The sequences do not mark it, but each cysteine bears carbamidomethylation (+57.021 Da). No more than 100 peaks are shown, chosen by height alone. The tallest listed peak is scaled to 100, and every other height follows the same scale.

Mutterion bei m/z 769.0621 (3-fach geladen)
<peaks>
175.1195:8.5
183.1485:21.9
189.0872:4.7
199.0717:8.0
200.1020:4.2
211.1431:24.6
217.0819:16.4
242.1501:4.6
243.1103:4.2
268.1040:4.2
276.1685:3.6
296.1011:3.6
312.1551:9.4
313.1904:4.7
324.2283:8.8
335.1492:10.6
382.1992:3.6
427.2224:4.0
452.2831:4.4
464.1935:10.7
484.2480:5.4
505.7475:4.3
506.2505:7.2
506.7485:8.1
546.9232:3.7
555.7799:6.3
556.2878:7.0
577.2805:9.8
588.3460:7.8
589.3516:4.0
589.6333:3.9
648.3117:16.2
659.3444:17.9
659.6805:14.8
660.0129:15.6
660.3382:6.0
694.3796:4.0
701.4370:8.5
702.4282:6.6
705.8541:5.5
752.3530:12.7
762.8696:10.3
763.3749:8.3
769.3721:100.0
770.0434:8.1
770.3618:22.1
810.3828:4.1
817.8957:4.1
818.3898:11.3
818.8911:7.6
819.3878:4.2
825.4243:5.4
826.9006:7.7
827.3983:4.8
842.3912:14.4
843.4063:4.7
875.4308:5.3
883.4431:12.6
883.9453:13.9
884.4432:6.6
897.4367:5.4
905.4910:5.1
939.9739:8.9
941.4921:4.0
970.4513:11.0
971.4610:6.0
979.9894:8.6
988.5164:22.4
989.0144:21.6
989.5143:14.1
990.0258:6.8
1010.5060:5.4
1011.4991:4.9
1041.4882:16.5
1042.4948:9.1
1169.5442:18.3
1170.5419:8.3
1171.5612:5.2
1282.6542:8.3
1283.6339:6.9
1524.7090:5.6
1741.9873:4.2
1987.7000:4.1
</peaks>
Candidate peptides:
#1 DTLPLLQNQIQAQGHAIECR [0.99]
Modified residues: only the fixed ones
Monoisotopic mass: 2304.1645 Da
Share of listed intensity explained: 61%
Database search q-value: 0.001
Protein match: Biotin carboxylase (lpg1829, Q5ZUG9)
Residues: 342-361
Organism: Legionella pneumophila
Order not fixed by the main ion series: D1-T2, G14-H15
Fragment assignments:
175.1195,y1
335.1492,y2
464.1935,y3
577.2805,y4
648.3117,y5
842.3912,y7
970.4513,y8
1041.4882,y9
1169.5442,y10
1282.6542,y11
705.8541,y12²⁺
1524.7090,y13
762.8696,y13²⁺
826.9006,y14²⁺
883.4431,y15²⁺
939.9739,y16²⁺
988.5164,y17²⁺
659.3444,y17³⁺
217.0819,b2
427.2224,b4
817.8957,y14-H2O²⁺
818.3898,y14-NH3²⁺
979.9894,y17-NH3²⁺
199.0717,b2-H2O
312.1551,b3-H2O
189.0872,a2
183.1485,int LP-CO
200.1020,int QA
211.1431,int LP
242.1501,int LQ
243.1103,int QN
324.2283,int LPL
452.2831,int PLLQ
484.2480,int LQNQ
659.6805,y17³⁺+i
660.0129,y17³⁺+2i
763.3749,y13²⁺+i
818.8911,y14-NH3²⁺+i
819.3878,y14-NH3²⁺+2i
827.3983,y14²⁺+i
883.9453,y15²⁺+i
884.4432,y15²⁺+2i
971.4610,y8+i
989.0144,y17²⁺+i
989.5143,y17²⁺+2i
1042.4948,y9+i
1170.5419,y10+i

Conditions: The study's record names Legionella pneumophila subsp. pneumophila and Legionella pneumophila subsp. pneumophila str. Philadelphia 1. StrepXT affinity purification, SDS-PAGE, gel band excision, digestion, LC-MS/MS on Orbitrap Exploris 240. The sample: strain: Philadelphia 1 (ATCC 33152); extract: StrepXT affinity purification, SDS-PAGE gel band. Cleavage enzyme: trypsin. Source instrument: Orbitrap Exploris 240.